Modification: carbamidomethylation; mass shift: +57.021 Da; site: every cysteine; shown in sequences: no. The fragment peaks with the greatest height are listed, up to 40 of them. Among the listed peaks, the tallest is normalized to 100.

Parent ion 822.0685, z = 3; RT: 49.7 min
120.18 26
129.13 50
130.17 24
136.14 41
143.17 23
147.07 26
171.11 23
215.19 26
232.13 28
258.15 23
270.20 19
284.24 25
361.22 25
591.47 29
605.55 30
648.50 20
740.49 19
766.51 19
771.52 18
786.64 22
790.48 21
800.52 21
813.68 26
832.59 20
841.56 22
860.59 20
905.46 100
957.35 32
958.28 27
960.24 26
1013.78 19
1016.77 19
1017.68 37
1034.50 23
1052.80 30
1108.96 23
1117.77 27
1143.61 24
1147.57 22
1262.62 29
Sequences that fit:
1) ACEANGVDRVHIFQTVDLYEK	0.90
Modified residues: only the fixed ones; Elemental formula: C107H166N30O35S; Monoisotopic mass: 2463.1853 Da; Explained intensity: 36%; Bonds covered: 8 of 20; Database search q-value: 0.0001; Measured neutral mass: 2463.184 Da; Order not fixed by the main ion series: A1-C2, A4-N5, G6-H11, I12-T15, V16-D17, Y19-E20
Matched peaks: y1 +K = 147.07; y6 = 766.51; y16²⁺ = 960.24; y18²⁺ +AN = 1052.80; b2 +AC = 232.13; b3 +E = 361.22; b11²⁺ = 605.55; b17²⁺ = 957.35; b18²⁺ +L = 1013.78; y1-H2O = 129.13; y2-H2O = 258.15; b14-H2O²⁺ = 790.48; Imm-F = 120.18; Imm-Y = 136.14

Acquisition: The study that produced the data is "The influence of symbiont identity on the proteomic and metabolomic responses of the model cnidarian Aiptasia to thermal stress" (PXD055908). The sample comes from Exaiptasia diaphana. Experimental condition: material: host tissue fraction (symbionts removed). Protease for the digest: trypsin. MS instrument: Orbitrap Fusion Lumos | fragmentation: HCD. Fragment masses are of low resolution, good to about 0.5 m/z.